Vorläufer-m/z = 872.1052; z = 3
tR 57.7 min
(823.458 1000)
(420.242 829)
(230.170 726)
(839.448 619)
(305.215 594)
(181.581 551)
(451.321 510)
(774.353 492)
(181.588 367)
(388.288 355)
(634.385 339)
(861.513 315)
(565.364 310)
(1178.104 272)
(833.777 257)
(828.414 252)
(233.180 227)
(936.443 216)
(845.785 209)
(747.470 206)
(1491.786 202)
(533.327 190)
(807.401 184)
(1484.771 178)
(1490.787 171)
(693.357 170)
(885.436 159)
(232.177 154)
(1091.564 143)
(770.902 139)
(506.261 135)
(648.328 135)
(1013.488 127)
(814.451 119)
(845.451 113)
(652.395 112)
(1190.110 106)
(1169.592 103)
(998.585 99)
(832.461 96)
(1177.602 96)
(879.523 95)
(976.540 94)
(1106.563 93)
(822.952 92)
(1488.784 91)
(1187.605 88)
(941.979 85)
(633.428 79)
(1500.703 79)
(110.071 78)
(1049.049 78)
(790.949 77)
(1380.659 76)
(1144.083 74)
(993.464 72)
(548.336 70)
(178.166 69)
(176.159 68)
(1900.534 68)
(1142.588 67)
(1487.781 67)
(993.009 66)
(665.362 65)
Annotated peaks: 451.321 -> y1 +K(tmtpro), 565.364 -> y2 +N, 845.451 -> y4 +IS(ph), 420.242 -> b1 +(tmtpro)-D, 533.327 -> b2 +I, 693.357 -> b3 +C(cam), 807.401 -> b4 +N, 936.443 -> b5 +E, 993.464 -> b6 +G, 770.902 -> b8++ +K(tmtpro)D, 828.414 -> b9++ +D, 885.436 -> b10++ +N, 941.979 -> b11++ +I, 548.336 -> y2-NH3, 634.385 -> y3-H3PO4, 747.470 -> y4-H3PO4, 861.513 -> y5-H3PO4, 976.540 -> y6-H3PO4, 1091.564 -> y7-H3PO4, 790.949 -> y9-H3PO4++, 1049.049 -> y13-H3PO4++, 665.362 -> a3, 839.448 -> prec-H3PO4+++, 305.215 -> tag ion
Hits: {"(tmtpro)-DIC(cam)NEGK(tmtpro)DDNIS(ph)NK(tmtpro)": "secure, 99%"}
Mods: a TMTpro tag on the N-terminus, carbamidomethylation on C3, a TMTpro tag on K7, phosphorylation on S12 and a TMTpro tag on K14; Elemental formula: C87[13C]21H180N23[15N]6O40PS; Calculated mass: 2613.2927 Da; Precursor mass error: +0.4 ppm; Cleavages seen: 12 of 13; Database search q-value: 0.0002; From protein: Plasmodium RESA N-terminal domain-containing protein (PF3D7_0831000, Q8IBD6); Position in protein: 98-111; Organism: Plasmodium falciparum; Measured neutral mass: 2613.294 Da; Stretches of unproven order: K7-D8

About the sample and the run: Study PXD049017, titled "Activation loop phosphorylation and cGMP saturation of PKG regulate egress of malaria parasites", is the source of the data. Origin (species): Plasmodium falciparum 3D7. Experimental condition: strain: 3D7; material: schizonts; treatment: compound 2 for 2 h then washout for 15 min; extract: phosphopeptides (SMOAC TiO2 and Fe-NTA), high pH reversed-phase fraction; tmt mix: PKG-GFP control, pkg T695A and pkg T695E lines (rapamycin treated), 3 biological x 2 technical replicates; fraction: 4. For digestion, trypsin was used. The mass spectrometer used was Orbitrap Eclipse, with HCD as the fragmentation method.